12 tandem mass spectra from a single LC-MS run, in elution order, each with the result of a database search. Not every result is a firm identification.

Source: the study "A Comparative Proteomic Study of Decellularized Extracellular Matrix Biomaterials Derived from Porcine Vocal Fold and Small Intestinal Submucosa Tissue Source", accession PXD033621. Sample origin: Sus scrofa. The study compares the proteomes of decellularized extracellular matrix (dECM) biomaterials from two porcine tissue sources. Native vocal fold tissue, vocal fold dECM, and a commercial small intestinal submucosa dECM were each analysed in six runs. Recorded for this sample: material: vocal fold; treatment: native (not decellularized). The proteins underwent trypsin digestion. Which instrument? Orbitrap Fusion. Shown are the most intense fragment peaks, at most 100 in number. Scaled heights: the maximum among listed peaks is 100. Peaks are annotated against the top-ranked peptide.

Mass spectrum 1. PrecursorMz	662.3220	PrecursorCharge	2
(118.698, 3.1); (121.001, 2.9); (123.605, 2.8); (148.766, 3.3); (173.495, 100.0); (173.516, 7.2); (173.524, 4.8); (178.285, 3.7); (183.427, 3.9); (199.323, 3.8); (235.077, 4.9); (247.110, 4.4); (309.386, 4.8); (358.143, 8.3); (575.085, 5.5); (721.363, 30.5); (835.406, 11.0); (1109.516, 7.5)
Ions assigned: 358.143 = b3-H2O | 721.363 = y6 | 835.406 = y7 | 1109.516 = y9
Rank 1: ITC(+58.01)LNPSAYQR
Confidence in the match: 90%
Modified residues: carboxymethylation on C3
Monoisotopic mass: 1322.6289 Da
Precursor mass error: +0.4 ppm
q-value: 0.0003

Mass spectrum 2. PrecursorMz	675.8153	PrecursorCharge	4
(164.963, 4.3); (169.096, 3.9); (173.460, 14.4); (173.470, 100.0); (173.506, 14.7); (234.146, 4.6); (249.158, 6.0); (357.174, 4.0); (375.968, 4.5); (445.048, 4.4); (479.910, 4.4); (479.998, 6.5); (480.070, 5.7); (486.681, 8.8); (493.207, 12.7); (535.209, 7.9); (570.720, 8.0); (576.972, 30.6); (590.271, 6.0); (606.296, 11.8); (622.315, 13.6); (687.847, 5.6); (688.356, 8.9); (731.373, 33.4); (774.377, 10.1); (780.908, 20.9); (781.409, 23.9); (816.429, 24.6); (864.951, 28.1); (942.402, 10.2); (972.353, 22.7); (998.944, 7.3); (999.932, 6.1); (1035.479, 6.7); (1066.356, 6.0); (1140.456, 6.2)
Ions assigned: 169.096 = PA internal | 486.681 = b7²⁺ | 493.207 = y4 | 535.209 = b8²⁺ | 570.720 = b9²⁺ | 576.972 = y16³⁺ | 606.296 = y5 | 687.847 = y12²⁺ | 731.373 = y13²⁺ | 780.908 = y14²⁺ | 781.409 = y14²⁺ iso1 | 816.429 = y15²⁺ | 864.951 = y16²⁺ | 972.353 = b7 | 1140.456 = b9
Rank 1: KHWDDC(+58.01)EPAVSTRPSDIVIGQC(+58.01)K
Confidence in the match: 90%
Modified residues: carboxymethylation on C6 and carboxymethylation on C22
Monoisotopic mass: 2699.2320 Da
Precursor mass error: +0.1 ppm
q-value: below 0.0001

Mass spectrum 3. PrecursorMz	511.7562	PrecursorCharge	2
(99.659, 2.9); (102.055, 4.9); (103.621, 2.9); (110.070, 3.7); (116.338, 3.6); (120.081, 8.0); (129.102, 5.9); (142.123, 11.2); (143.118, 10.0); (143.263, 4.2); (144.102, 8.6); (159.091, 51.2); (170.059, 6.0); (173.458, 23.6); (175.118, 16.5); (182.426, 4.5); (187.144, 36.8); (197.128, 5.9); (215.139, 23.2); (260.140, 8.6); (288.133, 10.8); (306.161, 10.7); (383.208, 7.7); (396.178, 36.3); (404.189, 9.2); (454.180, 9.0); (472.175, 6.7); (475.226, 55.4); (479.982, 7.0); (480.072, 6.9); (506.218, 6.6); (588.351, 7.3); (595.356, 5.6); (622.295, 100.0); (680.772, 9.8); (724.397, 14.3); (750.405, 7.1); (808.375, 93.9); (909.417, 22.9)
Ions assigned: 120.081 = immonium F | 159.091 = immonium W | 175.118 = y1 | 187.144 = a2 | 197.128 = b2-H2O | 215.139 = b2 | 260.140 = TW-CO internal | 288.133 = TW internal | 383.208 = b3-H2O | 396.178 = y6-NH3²⁺ | 404.189 = y3 | 475.226 = y4 | 622.295 = y5 | 808.375 = y6 | 909.417 = y7
Rank 1: ITWFANDR
Confidence in the match: 99%
Modified residues: none
Monoisotopic mass: 1021.4981 Da
Precursor mass error: -0.3 ppm
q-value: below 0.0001

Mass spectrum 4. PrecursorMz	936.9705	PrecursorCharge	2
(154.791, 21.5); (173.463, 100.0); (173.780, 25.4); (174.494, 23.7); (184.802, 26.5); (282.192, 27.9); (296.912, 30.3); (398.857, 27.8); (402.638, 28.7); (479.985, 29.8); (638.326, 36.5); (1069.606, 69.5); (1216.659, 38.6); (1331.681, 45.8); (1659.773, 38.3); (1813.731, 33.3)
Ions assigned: 1069.606 = y10 | 1216.659 = y11 | 1331.681 = y12
Rank 1: VGAEGQDFPVQVEEVAAK
Confidence in the match: 60%

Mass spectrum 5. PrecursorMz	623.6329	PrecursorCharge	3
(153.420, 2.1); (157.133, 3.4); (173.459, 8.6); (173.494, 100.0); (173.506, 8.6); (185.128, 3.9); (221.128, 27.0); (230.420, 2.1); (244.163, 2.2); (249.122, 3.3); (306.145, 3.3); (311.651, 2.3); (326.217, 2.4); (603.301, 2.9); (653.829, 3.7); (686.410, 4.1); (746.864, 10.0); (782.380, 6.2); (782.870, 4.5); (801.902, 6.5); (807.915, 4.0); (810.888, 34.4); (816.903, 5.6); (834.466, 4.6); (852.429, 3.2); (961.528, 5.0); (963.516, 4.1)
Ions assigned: 221.128 = a2 | 249.122 = b2 | 306.145 = b3 | 653.829 = y11²⁺ | 746.864 = y13²⁺ | 782.380 = y14²⁺ | 810.888 = y15²⁺
Rank 1: TFGAGEADC(+58.01)GLRPLFEK
Confidence in the match: 90%
Modified residues: carboxymethylation on C9
Monoisotopic mass: 1867.8774 Da
Precursor mass error: -0.3 ppm
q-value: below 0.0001

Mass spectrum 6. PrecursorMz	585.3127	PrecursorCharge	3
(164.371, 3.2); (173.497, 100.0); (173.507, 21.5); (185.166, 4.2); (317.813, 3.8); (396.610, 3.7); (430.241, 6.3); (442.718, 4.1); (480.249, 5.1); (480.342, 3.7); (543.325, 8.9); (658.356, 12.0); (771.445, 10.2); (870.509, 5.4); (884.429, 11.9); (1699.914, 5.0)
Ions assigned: 430.241 = y4 | 442.718 = b8²⁺ | 543.325 = y5 | 658.356 = y6 | 771.445 = y7 | 870.509 = y8 | 884.429 = b8
Rank 1: THFSPSNIVLDLPSAR
Confidence in the match: 90%
Modified residues: none
Monoisotopic mass: 1752.9159 Da
Precursor mass error: +0.2 ppm
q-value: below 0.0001

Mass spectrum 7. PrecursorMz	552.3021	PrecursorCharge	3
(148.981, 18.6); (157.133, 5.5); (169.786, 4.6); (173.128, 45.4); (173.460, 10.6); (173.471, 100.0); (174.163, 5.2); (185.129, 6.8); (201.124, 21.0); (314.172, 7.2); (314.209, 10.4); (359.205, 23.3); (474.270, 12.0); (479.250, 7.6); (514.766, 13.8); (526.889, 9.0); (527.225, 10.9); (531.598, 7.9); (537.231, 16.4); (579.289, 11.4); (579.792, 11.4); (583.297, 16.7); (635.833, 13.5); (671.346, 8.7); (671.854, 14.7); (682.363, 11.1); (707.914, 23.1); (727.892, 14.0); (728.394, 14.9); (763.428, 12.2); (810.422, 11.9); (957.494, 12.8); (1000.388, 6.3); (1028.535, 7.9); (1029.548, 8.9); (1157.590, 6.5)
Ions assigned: 157.133 = LA-CO internal | 173.128 = a2 | 185.129 = LA internal | 201.124 = b2 | 314.172 = ALE internal | 314.209 = b3 | 359.205 = y3 | 479.250 = y8²⁺ | 514.766 = y9²⁺ | 579.289 = y10²⁺ | 579.792 = y10²⁺ iso1 | 583.297 = y5 | 635.833 = y11²⁺ | 671.346 = y12²⁺ | 682.363 = y6 | 727.892 = y13²⁺ | 728.394 = y13²⁺ iso1 | 810.422 = y7 | 957.494 = y8 | 1028.535 = y9
Rank 1: SLLALEAFQVSHPSR
Confidence in the match: 99%
Modified residues: none
Monoisotopic mass: 1653.8839 Da
Precursor mass error: +0.4 ppm
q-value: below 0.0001

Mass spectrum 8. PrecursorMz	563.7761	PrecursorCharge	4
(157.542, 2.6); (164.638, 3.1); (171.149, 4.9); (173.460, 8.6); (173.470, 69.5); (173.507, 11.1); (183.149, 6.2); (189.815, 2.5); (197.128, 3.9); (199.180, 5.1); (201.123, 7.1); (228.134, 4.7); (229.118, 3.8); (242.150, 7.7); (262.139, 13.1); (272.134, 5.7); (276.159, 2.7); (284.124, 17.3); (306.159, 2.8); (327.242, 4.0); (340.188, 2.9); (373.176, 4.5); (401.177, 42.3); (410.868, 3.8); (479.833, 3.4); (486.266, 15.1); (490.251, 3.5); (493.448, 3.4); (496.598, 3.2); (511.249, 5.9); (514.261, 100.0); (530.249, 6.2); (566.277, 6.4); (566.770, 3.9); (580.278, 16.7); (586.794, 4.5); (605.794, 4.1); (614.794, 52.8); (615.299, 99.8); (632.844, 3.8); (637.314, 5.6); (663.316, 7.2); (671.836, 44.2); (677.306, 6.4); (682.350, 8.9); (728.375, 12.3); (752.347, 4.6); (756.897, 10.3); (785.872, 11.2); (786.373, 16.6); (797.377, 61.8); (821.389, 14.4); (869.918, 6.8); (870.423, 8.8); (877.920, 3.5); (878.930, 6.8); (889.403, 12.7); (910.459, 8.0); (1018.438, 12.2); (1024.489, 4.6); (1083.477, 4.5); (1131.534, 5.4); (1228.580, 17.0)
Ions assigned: 201.123 = DL-CO internal | 228.134 = LN internal | 229.118 = DL internal | 262.139 = y2 | 272.134 = b2 | 284.124 = PAD internal | 306.159 = b5²⁺ | 340.188 = ELP internal | 373.176 = a3 | 401.177 = b3 | 486.266 = a4 | 490.251 = y4 | 511.249 = PADLN internal | 514.261 = b4 | 580.278 = y15³⁺ | 605.794 = y10-H2O²⁺ | 614.794 = y10²⁺ | 637.314 = y5 | 682.350 = b6 | 752.347 = y6 | 785.872 = y13²⁺ | 786.373 = y13²⁺ iso1 | 797.377 = b7 | 821.389 = y14²⁺ | 869.918 = y15²⁺ | 870.423 = y15²⁺ iso1 | 889.403 = y7 | 910.459 = b8 | 1018.438 = y8 | 1131.534 = y9 | 1228.580 = y10
Rank 1: RDELPADLNPLEHDFVEDK
Confidence in the match: 99%
Modified residues: none
Monoisotopic mass: 2251.0757 Da
Precursor mass error: -0.2 ppm
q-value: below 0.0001

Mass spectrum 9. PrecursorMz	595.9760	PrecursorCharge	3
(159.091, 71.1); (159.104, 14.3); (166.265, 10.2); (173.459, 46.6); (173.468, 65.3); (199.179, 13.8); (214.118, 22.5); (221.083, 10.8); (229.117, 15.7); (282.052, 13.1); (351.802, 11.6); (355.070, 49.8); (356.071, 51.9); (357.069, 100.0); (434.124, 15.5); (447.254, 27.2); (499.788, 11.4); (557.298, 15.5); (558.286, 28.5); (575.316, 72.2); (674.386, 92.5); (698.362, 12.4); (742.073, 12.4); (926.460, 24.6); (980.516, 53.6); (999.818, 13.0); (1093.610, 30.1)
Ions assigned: 159.091 = immonium W | 229.117 = b2 | 447.254 = y4 | 557.298 = y5-H2O | 558.286 = y5-NH3 | 575.316 = y5 | 674.386 = y6 | 698.362 = b6 | 926.460 = b8
Rank 1: LDLQEVNNWVQAQTK
Confidence in the match: 90%
Modified residues: none
Monoisotopic mass: 1784.9057 Da
Precursor mass error: +0.3 ppm
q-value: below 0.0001

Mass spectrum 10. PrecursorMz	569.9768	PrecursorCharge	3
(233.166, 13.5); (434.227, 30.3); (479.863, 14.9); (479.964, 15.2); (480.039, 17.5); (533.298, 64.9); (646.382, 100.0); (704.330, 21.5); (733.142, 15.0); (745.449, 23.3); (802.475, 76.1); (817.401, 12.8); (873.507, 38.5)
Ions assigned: 233.166 = a2 | 434.227 = y4 | 533.298 = y5 | 646.382 = y6 | 704.330 = b7-H2O | 745.449 = y7 | 802.475 = y8 | 873.507 = y9
Rank 1: FLEGTSSIAGVLVDATK
Confidence in the match: 90%
Modified residues: none
Monoisotopic mass: 1706.9091 Da
Precursor mass error: -0.3 ppm
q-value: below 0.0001

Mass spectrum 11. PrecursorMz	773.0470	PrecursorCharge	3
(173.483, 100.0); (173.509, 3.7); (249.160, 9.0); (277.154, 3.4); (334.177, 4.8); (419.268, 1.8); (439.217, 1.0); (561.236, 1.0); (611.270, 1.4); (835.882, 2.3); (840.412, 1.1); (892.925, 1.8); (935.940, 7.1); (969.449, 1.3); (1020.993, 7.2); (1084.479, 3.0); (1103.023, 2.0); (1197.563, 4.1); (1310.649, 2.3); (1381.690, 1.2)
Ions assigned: 249.160 = a2 | 277.154 = b2 | 334.177 = b3 | 439.217 = y3 | 611.270 = y5 | 835.882 = y14²⁺ | 840.412 = y7 | 935.940 = y16²⁺ | 969.449 = y8 | 1020.993 = y18²⁺ | 1084.479 = y9 | 1197.563 = y10 | 1310.649 = y11 | 1381.690 = y12
Rank 1: LYGISLC(+58.01)QAILDETKGDYEK
Confidence in the match: 99%
Modified residues: carboxymethylation on C7
Monoisotopic mass: 2316.1195 Da
Precursor mass error: -0.2 ppm
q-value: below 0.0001
Species: Sus scrofa

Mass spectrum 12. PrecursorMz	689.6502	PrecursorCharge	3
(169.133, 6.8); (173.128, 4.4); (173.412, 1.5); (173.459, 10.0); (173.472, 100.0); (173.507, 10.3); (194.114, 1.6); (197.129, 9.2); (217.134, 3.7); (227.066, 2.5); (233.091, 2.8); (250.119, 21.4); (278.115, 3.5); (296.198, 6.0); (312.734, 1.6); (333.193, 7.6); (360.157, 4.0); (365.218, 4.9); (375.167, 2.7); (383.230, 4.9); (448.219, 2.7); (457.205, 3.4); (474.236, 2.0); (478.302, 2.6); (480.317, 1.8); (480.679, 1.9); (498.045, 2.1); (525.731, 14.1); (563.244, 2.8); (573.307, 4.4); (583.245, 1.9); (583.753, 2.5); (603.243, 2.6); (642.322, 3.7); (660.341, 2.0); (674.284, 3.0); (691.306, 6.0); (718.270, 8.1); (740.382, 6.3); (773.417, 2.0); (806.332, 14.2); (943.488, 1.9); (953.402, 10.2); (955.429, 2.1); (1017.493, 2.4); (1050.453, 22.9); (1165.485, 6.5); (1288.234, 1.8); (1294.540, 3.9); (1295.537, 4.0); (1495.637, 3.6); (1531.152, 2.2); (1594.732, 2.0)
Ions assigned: 250.119 = a2 | 278.115 = b2 | 296.198 = PVV internal | 333.193 = y2 | 360.157 = DPF internal | 375.167 = b3 | 383.230 = PVVS internal | 448.219 = y3 | 457.205 = b4-NH3 | 474.236 = b4 | 525.731 = y8²⁺ | 563.244 = y4 | 573.307 = b5 | 583.245 = y9²⁺ | 603.243 = PFDQD internal | 642.322 = b6-H2O | 660.341 = b6 | 674.284 = y5-NH3 | 691.306 = y5 | 718.270 = PFDQDD internal | 773.417 = b7 | 806.332 = y6 | 953.402 = y7 | 1017.493 = b9 | 1050.453 = y8 | 1165.485 = y9 | 1294.540 = y10 | 1295.537 = y10 iso1
Rank 1: NYPVVSIEDPFDQDDWK
Confidence in the match: 99%
Modified residues: none
Monoisotopic mass: 2065.9269 Da
Precursor mass error: +0.9 ppm
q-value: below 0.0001